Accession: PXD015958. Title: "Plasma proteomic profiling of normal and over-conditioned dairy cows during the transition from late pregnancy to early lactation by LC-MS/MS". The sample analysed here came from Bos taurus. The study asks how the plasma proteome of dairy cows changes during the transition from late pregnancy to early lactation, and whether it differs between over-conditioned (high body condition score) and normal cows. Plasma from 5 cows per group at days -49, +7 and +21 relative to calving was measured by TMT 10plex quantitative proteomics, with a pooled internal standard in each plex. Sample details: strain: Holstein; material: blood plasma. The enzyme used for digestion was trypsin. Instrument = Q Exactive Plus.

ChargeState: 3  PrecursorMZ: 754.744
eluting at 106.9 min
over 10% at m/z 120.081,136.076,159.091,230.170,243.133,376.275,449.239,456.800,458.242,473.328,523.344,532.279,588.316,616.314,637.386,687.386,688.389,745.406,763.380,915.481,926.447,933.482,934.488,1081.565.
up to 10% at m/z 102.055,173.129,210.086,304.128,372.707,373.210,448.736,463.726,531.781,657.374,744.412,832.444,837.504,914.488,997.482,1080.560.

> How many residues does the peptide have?
Residues: 16.

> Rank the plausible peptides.
[TMT6plex]-DAEAFYASEVLSINFK[TMT6plex] (confidence 90%)

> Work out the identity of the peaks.
y(1) at 376.275 | y(2) at 523.344 | y(3) at 637.386 | y(5) at 837.504 | b(4) at 616.314 | b(5) at 763.380 | b(6) at 926.447 | b(7) at 997.482 | y(14)-NH3 2+ at 915.481 | a(4) at 588.316 | imm E at 102.055 | imm F at 120.081 | imm Y at 136.076 | intact tag at 230.170

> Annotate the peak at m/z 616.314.
m/z 616.314 represents b(4), namely the first 4 residues (DAEA), charge 1+.

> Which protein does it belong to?
Endopin 2C (Q32T06), residues 150 to 165.